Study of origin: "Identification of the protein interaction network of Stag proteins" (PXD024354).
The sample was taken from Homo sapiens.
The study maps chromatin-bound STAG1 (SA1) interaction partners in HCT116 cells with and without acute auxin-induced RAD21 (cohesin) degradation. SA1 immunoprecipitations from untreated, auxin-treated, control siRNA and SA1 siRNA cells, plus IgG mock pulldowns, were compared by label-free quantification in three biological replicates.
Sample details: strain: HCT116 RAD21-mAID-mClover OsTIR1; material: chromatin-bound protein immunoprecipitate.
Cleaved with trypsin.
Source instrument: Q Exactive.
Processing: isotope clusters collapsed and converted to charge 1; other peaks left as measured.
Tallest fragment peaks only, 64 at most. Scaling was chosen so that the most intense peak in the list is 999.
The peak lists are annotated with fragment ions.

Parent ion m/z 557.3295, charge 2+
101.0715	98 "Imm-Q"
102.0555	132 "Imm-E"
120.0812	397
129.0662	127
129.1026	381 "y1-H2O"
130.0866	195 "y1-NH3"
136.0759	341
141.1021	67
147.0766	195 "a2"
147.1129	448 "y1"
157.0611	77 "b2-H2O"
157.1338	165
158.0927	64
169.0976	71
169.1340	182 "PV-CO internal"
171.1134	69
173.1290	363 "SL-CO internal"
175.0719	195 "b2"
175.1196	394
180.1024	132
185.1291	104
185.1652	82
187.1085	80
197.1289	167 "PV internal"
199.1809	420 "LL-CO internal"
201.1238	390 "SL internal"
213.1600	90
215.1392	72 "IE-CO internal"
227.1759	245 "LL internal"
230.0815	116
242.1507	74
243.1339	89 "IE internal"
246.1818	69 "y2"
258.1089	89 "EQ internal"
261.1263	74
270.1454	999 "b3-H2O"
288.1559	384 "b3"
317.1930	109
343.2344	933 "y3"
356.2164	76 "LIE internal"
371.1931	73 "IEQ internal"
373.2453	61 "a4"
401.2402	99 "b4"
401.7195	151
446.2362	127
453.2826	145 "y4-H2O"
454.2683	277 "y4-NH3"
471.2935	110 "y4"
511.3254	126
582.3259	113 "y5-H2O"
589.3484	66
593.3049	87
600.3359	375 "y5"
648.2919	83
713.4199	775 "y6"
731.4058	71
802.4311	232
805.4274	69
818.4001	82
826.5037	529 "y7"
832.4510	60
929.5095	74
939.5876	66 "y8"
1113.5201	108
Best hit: SSLLIEQPVK 0.99
Elemental formula: C50H88N12O16
Precursor error: +0.3 ppm
Intensity explained: 69%
Bonds covered: 8 of 9
From protein: Polyhomeotic-like protein 3 (PHC3, Q8NDX5)
Residues: 723-732
Precursor neutral mass: 1112.644 Da
Order not shown by the fragments: none